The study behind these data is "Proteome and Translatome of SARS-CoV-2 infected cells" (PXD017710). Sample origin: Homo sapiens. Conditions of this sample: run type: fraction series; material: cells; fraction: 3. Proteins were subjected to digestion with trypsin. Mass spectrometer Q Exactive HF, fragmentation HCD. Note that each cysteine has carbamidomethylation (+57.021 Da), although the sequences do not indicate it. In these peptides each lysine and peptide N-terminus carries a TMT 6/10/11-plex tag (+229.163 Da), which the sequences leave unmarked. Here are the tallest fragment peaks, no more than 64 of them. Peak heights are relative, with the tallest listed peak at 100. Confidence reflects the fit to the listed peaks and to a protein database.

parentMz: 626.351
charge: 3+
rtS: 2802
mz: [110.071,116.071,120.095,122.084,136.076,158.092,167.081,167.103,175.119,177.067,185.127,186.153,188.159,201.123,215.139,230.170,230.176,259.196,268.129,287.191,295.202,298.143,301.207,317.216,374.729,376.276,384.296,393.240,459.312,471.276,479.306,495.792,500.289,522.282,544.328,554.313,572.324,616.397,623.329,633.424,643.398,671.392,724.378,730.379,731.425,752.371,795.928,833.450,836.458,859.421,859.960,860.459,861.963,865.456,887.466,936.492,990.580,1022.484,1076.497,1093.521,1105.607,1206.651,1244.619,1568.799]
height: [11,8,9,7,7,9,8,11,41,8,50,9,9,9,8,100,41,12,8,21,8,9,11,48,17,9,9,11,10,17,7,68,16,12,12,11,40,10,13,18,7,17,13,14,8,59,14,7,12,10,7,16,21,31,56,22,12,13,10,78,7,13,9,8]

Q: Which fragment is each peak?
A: y1+ (175.12), y3+ (633.42), y3++ (317.22), y4++ (374.73), y6+ (990.58), y6++ (495.79), y7+ (1105.61), y8+ (1206.65), y12++ (795.93), b1+ (287.19), b3+ (471.28), b4+ (572.32), b5+ (671.39), b7+ (887.47), b10+ (1244.62), y1-NH3+ (158.09), y3-NH3+ (616.40), y4-NH3+ (731.43), y5-NH3+ (860.46), b4-H2O+ (554.31), a1+ (259.20), a4+ (544.33), a5+ (643.40), intact tag (230.17)

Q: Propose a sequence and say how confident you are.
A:
1. GPSTVTDLEDTKR [99%]